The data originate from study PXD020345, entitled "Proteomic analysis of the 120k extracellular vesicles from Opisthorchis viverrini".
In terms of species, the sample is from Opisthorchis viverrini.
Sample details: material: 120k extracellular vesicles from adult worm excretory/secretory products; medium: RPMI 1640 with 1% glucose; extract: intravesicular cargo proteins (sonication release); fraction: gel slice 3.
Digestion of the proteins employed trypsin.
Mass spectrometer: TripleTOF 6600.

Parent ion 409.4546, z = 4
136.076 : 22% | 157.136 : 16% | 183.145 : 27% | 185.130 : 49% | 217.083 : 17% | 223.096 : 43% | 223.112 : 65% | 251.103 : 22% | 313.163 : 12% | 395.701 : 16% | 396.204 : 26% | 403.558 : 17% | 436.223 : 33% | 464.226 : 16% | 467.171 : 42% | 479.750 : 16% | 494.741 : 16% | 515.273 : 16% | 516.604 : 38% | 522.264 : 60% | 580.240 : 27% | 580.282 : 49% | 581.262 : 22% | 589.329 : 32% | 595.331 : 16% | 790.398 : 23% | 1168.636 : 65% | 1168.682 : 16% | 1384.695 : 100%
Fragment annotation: 136.076 immonium Y, 217.083 internal-TD, 223.112 a(2), 251.103 b(2), 395.701 y(6)++, 464.226 y(7)++, 467.171 b(4), 516.604 y(12)+++, 580.240 y(4), 580.282 b(5), 790.398 y(6), 1168.636 b(10), 1384.695 y(11)
Proposed sequence: SYTDLKHPIIC(+57.02)C(+57.02)K
Match probability: 0.99
Theoretical neutral mass: 1633.7956 Da
Share of listed intensity explained: 54%
Bonds covered: 8 of 12
From protein: Tetraspanin family protein (T265_02738, A0A075A5M5)
Observed mass: 1633.789 Da
Stretches of unproven order: T3-D4, P8-I9, C11-K13